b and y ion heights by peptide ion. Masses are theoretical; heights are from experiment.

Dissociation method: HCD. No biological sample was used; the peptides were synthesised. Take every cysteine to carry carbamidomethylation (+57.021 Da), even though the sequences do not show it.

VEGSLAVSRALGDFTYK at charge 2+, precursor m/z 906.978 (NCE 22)
147.1128 140 y1
229.1183 50 b2
310.1761 300 y2
373.1718 20 b4
411.2238 160 y3
486.2558 30 b5
557.2930 50 b6
558.2922 999 y4
628.8353 30 y11^2+
656.3614 40 b7
673.3192 30 y5
720.8959 20 y13^2+
730.3406 170 y6
743.3934 110 b8
752.3937 60 b15^2+
792.9227 519 y15^2+
833.9254 80 b16^2+
843.4247 70 y7
857.4440 60 y16^2+
899.4945 220 b9
914.4618 40 y8
970.5316 50 b10
1083.6157 140 b11
1140.6372 50 b12
1157.5950 70 y10
1255.6641 559 b13
1256.6633 370 y11
1327.7004 50 y12
1402.7325 70 b14
1503.7802 130 b15
1666.8435 70 b16

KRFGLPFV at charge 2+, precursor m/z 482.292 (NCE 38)
118.0863 210 y1
265.1547 230 y2
285.2033 80 b2
301.6923 80 b5^2+
350.2187 300 b6^2+
362.2074 150 y3
489.2932 250 b4
602.3773 999 b5
699.4301 50 b6
846.4985 190 b7

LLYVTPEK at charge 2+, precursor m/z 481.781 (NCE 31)
147.1128 90 y1
227.1754 300 b2
276.1554 80 y2
368.6974 20 y6^2+
373.2082 999 y3
390.2387 40 b3
474.2558 430 y4
573.3243 170 y5
736.3876 689 y6
849.4716 140 y7

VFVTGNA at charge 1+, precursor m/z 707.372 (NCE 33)
204.0979 200 y2
247.1441 999 b2
261.1194 90 y3
346.2125 220 b3
362.1670 200 y4
447.2602 70 b4
461.2354 40 y5
504.2816 40 b5
618.3246 40 b6

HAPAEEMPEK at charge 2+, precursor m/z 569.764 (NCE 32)
147.1128 70 y1
209.1033 999 b2
276.1554 20 y2
373.2082 330 y3
465.7155 60 y8^2+
501.2340 20 y9^2+
504.2487 110 y4
506.2358 20 b5
633.2913 40 y5
635.2784 60 b6
762.3339 30 y6
766.3188 90 b7
833.3710 40 y7
930.4237 799 y8
992.4142 20 b9
1001.4608 110 y9

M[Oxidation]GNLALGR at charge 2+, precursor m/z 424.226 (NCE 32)
175.1190 170 y1
205.0641 450 b2
232.1404 470 y2
319.1071 260 b3
345.2245 619 y3
416.2616 999 y4
432.1911 50 b4
529.3456 759 y5
643.3886 350 y6
700.4100 470 y7

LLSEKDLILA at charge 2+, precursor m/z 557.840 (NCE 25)
203.1390 370 y2
227.1754 210 b2
314.2074 20 b3
400.2316 30 b7^2+
456.7737 90 b8^2+
513.3157 80 b9^2+
571.3450 10 b5
672.4291 10 y6
686.3719 120 b6
799.4560 320 b7
801.4716 20 y7
888.5037 400 y8
912.5400 999 b8
1001.5878 30 y9
1025.6241 50 b9